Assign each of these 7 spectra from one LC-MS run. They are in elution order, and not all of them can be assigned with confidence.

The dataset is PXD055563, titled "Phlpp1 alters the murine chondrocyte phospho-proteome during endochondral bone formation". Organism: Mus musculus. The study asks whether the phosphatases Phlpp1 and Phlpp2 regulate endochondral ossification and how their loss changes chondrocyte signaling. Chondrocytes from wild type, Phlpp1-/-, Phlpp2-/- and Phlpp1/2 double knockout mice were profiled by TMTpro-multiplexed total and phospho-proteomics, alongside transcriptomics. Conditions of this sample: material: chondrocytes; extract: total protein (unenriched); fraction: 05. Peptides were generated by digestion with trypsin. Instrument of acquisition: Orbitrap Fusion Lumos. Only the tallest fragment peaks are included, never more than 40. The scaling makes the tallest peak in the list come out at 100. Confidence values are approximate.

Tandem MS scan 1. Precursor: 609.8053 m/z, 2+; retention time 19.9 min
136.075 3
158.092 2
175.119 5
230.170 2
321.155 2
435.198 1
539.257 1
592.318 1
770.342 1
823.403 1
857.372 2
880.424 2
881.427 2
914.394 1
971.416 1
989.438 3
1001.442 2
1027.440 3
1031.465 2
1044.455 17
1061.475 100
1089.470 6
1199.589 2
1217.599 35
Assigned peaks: {"175.119": "y1", "136.075": "immonium Y", "881.427": "b8", "857.372": "y9", "158.092": "y1-NH3", "321.155": "y2-NH3", "770.342": "y8", "539.257": "y5", "435.198": "y4-NH3"}
Likeliest peptide: [TMTpro]-GSGSSSGGYR (90%)
Error: -0.1 ppm | Matched intensity: 10% | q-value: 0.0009 | Species: Homo sapiens | Cleavage: one end was not made by the enzyme

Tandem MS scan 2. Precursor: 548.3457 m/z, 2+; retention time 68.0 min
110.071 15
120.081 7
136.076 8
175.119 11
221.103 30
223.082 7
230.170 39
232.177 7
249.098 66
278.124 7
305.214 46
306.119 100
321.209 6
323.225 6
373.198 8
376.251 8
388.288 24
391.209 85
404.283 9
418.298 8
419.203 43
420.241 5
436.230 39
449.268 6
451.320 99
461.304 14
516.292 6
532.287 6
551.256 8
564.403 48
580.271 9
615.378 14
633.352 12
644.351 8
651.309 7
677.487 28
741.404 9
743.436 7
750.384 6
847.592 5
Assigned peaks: {"451.320": "y1", "391.209": "a4", "564.403": "y2", "305.214": "whole tag", "419.203": "b4", "677.487": "y3", "110.071": "immonium H", "532.287": "b5"}
Likeliest peptide: SPPHLIK[TMTpro] (85%)
Error: -0.4 ppm | Matched intensity: 42% | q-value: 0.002

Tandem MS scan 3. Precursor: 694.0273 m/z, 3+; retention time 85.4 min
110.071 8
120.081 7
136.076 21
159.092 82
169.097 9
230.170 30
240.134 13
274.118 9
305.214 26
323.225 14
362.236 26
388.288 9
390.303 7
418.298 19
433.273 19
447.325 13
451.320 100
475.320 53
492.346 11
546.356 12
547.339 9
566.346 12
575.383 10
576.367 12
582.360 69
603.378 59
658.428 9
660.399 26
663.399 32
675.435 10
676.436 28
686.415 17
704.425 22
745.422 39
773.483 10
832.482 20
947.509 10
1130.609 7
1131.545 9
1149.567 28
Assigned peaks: {"451.320": "y1", "159.092": "immonium W", "582.360": "y2", "603.378": "b3", "475.320": "b2", "745.422": "y3", "1149.567": "b8", "305.214": "whole tag", "362.236": "b1", "704.425": "b4", "136.076": "immonium Y", "832.482": "b5", "686.415": "b4-H2O", "447.325": "a2", "575.383": "a3", "947.509": "b6"}
Likeliest peptide: [TMTpro]-GLQTQN[Deamidated]SDWYMK[TMTpro] (99%)
Error: +0.4 ppm | Matched intensity: 64% | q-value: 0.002

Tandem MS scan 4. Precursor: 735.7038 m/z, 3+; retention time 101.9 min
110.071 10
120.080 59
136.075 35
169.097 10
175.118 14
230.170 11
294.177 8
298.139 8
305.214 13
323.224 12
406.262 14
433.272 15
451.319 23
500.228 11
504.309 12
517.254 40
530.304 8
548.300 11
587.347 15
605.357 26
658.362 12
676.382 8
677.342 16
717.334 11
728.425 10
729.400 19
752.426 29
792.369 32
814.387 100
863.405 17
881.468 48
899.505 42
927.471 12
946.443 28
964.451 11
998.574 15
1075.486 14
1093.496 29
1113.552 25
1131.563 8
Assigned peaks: {"814.387": "y8", "120.080": "immonium F", "881.468": "b5", "517.254": "y5", "136.075": "immonium Y", "792.369": "y14-NH3(2+)", "752.426": "b4", "605.357": "b3", "1113.552": "b7-H2O", "433.272": "b1", "587.347": "b3-H2O", "175.118": "y1", "305.214": "whole tag", "504.309": "b2", "927.471": "y9", "500.228": "y5-NH3", "717.334": "y7", "169.097": "PA internal", "1131.563": "b7", "298.139": "PAE internal"}
Likeliest peptide: [TMTpro]-QATFEYSFIPAEPMGGR (99%)
Error: -0.0 ppm | Matched intensity: 62% | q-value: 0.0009 | Species: Mus musculus

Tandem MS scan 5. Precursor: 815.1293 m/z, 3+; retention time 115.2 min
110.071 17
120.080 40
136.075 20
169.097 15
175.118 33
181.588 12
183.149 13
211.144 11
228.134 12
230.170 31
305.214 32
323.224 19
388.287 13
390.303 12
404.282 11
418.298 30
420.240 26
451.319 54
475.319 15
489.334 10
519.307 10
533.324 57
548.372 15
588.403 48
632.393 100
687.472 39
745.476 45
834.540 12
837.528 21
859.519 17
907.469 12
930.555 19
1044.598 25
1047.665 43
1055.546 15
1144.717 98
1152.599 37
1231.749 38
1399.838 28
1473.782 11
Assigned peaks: {"588.403": "b3", "120.080": "immonium F", "687.472": "b4", "1152.599": "y10", "175.118": "y1", "305.214": "whole tag", "418.298": "b1", "475.319": "b2", "1055.546": "y9", "834.540": "b5", "390.303": "a1"}
Likeliest peptide: [TMTpro]-IGIVFQISQPPEQELGINR isolated at M+1 (90%)
Matched intensity: 28% | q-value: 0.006 | Species: Mus musculus

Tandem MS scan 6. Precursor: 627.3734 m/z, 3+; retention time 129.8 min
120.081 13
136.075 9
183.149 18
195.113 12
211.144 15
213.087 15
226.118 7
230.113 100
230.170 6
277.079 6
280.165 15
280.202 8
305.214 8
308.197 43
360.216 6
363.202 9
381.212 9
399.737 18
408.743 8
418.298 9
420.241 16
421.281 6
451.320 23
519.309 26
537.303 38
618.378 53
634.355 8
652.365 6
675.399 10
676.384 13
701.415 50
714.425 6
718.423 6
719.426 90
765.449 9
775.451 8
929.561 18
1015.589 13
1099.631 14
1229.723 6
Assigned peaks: {"1015.589": "y9", "765.449": "b4", "305.214": "whole tag", "634.355": "b3-H2O", "714.425": "y6", "652.365": "b3"}
Likeliest peptide: [TMTpro]-M[Oxidation]LSLVSTLQQLIGR isolated at M+1 (65%)

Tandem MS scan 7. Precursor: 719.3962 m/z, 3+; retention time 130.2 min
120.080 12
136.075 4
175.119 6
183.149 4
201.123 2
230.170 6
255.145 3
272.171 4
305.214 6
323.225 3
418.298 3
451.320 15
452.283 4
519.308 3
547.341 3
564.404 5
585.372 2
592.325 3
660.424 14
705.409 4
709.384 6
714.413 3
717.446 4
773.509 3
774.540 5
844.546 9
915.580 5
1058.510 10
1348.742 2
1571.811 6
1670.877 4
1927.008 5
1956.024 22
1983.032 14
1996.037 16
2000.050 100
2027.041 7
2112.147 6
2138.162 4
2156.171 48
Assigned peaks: {"2156.171": "precursor", "1571.811": "b12", "305.214": "whole tag", "175.119": "y1", "1670.877": "b13", "272.171": "y2", "714.413": "y6", "255.145": "y2-NH3", "1348.742": "y12", "585.372": "y5"}
Likeliest peptide: [TMTpro]-TVSSEAVSLLEEVITPR and a sodium ion in place of a proton (+21.982 Da), position not fixed by the fragments (40%)